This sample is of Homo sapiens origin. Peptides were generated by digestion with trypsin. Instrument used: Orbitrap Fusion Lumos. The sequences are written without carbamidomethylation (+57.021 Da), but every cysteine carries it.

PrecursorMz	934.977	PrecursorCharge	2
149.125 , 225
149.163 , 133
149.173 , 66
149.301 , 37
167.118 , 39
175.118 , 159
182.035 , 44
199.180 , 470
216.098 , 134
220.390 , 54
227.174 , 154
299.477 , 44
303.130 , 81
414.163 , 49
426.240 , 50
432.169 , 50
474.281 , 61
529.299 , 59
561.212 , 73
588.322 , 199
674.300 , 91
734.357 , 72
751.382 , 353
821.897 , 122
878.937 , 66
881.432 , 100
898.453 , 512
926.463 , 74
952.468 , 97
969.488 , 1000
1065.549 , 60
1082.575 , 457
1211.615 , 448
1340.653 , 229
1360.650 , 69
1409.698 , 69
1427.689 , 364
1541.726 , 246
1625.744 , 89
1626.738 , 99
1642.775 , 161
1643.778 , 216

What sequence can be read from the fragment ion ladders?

For the precursor at m/z 934.977 in charge state 2+, the neutral mass is 1867.939 Da.

In the y series, reading runs from the C-terminus and begins at water plus a proton (19.018):
y1 175.118: +156.100 = R
y ion 474.281: +299.163 = maybe L/I + W; order not shown
y ion 588.322: +114.041 = N
y ion 751.382: +163.060 = Y
y ion 898.453: +147.071 = F
y ion 969.488: +71.035 = A
y ion 1082.575: +113.087 = L/I
y ion 1211.615: +129.040 = E
y ion 1340.653: +129.038 = E
y ion 1427.689: +87.036 = S
y ion 1541.726: +114.037 = N
y ion 1642.775: +101.049 = T
MH+ - last y ion: 226.17 = tentatively L/I + L/I

Stepping through the b ions from the N-terminus, beginning from a proton (1.007):
b2 227.174: +226.167 = tentatively L/I + L/I
b ion 529.299: +302.125 = a stretch of undetermined residues

Combined: <gap 226.167>TNSEELAFYN<gap 299.163>R. These steps give only the mass of each gap. I and L are not distinguished.

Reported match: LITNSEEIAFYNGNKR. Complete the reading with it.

The gap of 226.167 is LI, calculated 226.168.
The gap of 299.163 is GNK, calculated 299.159.
The peptide's calculated mass is 1867.943 Da.

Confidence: 0.99
Peak identities: 175.118 -> y1+, 474.281 -> y4+, 588.322 -> y5+, 751.382 -> y6+, 898.453 -> y7+, 969.488 -> y8+, 1082.575 -> y9+, 1211.615 -> y10+, 1340.653 -> y11+, 1427.689 -> y12+, 1541.726 -> y13+, 1642.775 -> y14+, 821.897 -> y14++, 227.174 -> b2+, 529.299 -> b5+, 734.357 -> y6-NH3+, 881.432 -> y7-NH3+, 952.468 -> y8-NH3+, 1065.549 -> y9-NH3+, 1409.698 -> y12-H2O+, 1625.744 -> y14-NH3+, 199.180 -> a2+, 926.463 -> prec-NH3++, 216.098 -> int. TN, 303.130 -> int. TNS, 432.169 -> int. TNSE, 1626.738 -> y14-NH3+ isotope, 1643.778 -> y14+ isotope